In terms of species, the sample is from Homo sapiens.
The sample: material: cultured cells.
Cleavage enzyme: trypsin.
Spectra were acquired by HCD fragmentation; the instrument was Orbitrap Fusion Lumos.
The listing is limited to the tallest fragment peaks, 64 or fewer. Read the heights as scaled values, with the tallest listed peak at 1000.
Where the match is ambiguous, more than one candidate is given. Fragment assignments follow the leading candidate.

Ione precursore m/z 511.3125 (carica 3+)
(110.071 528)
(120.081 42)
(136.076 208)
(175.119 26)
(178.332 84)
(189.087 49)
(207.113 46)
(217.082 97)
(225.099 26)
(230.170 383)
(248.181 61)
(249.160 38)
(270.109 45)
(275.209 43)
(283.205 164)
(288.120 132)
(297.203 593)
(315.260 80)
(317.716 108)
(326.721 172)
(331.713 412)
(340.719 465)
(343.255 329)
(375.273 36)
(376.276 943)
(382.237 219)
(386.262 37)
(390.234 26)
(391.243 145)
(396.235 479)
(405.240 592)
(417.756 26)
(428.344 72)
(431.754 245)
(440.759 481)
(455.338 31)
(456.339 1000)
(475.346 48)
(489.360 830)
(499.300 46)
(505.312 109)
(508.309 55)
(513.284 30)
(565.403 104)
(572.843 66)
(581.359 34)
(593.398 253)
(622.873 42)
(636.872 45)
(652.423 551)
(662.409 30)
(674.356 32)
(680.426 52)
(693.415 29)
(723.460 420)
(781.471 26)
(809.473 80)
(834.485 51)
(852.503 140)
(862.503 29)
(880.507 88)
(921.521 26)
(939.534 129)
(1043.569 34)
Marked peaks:
| m/z | ion |
|---|---|
| 110.071 | imm. H |
| 136.076 | imm. Y |
| 189.087 | internal SE-CO |
| 217.082 | internal SE |
| 225.099 | internal HS |
| 230.170 | whole tag |
| 270.109 | internal SEA-H2O |
| 288.120 | internal SEA |
| 297.203 | b3++ |
| 315.260 | a1 |
| 331.713 | b4-H2O++ |
| 340.719 | b4++ |
| 343.255 | b1 |
| 376.276 | y1 |
| 396.235 | b5-H2O++ |
| 405.240 | b5++ |
| 428.344 | a2 |
| 431.754 | b6-H2O++ |
| 440.759 | b6++ |
| 456.339 | b2 |
| 489.360 | y2 |
| 505.312 | p-H2O+++ |
| 513.284 | b7-H2O++ |
| 565.403 | a3 |
| 593.398 | b3 |
| 652.423 | y3 |
| 680.426 | b4 |
| 723.460 | y4 |
| 809.473 | b5 |
| 852.503 | y5 |
| 862.503 | b6-H2O |
| 880.507 | b6 |
| 921.521 | y6-H2O |
| 939.534 | y6 |
| 1043.569 | b7 |
Possible peptides:
  (tmt)-LLHSEAYLK(tmt) (prob. 99%)
Modifications: a TMT 6/10/11-plex tag on the N-terminus and a TMT 6/10/11-plex tag on K9 | Elemental formula: C66[13C]8H120N14[15N]2O18 | Calculated monoisotopic mass: 1530.9176 Da | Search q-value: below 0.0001 | Protein's organism: Homo sapiens